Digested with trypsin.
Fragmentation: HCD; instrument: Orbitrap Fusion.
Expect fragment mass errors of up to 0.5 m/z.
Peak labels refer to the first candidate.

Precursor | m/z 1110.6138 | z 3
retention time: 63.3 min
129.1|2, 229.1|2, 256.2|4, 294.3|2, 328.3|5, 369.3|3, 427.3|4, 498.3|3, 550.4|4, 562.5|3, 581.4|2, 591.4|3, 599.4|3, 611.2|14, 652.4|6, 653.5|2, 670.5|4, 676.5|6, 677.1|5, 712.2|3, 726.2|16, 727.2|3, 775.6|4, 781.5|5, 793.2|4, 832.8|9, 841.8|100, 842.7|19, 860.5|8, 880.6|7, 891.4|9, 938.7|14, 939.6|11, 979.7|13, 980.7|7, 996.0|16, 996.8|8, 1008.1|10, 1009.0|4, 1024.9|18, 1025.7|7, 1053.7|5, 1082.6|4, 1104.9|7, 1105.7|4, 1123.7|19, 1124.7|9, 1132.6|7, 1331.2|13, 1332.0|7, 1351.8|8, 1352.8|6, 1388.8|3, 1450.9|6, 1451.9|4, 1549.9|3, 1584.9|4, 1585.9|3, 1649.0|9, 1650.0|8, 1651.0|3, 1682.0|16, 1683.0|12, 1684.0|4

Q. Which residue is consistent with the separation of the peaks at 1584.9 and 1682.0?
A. The two peaks differ by 97.1; this matches proline (P), residue mass 97.1.

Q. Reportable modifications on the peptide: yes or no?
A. No modification to report.

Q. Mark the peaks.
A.
| m/z | ion |
|---|---|
| 591.4 | y6 |
| 860.5 | y9 +PAT |
| 1132.6 | y12 +GNT |
| 1388.8 | y15 +GAK |
| 1584.9 | y17 +PV |
| 793.2 | y17^2+ |
| 1682.0 | y18 +P |
| 841.8 | y18^2+ |
| 891.4 | y19^2+ +V |
| 1331.2 | y27^2+ |
| 256.2 | b3 +AAI |
| 369.3 | b4 +L |
| 498.3 | b5 +E |
| 599.4 | b6 +T |
| 670.5 | b7 +A |
| 1123.7 | b11 |
| 562.5 | b11^2+ |
| 611.2 | b12^2+ +P |
| 1351.8 | b13 +M |
| 676.5 | b13^2+ |
| 1450.9 | b14 +V |
| 726.2 | b14^2+ |
| 1549.9 | b15 +V |
| 775.6 | b15^2+ |
| 1649.0 | b16 +V |
| 129.1 | y1-H2O |
| 581.4 | b6-H2O |
| 652.4 | b7-H2O |
| 832.8 | y18-H2O^2+ or y18-NH3^2+ |
| 653.5 | b7-H2O iso1 |
| 1124.7 | b11 iso1 |
| 1352.8 | b13 iso1 |
| 1451.9 | b14 iso1 |
| 1585.9 | y17 iso1 |
| 1650.0 | b16 iso1 |
| 1683.0 | y18 iso1 |

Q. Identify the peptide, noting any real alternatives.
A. AAILETAPKEVPMVVVPPVGAKGNTPATGTTQGK
Est. probability: 99%
Lower-ranked matches: none found

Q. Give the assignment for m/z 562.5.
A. m/z 562.5: b11^2+, the first 11 residues (AAILETAPKEV), charge 2+.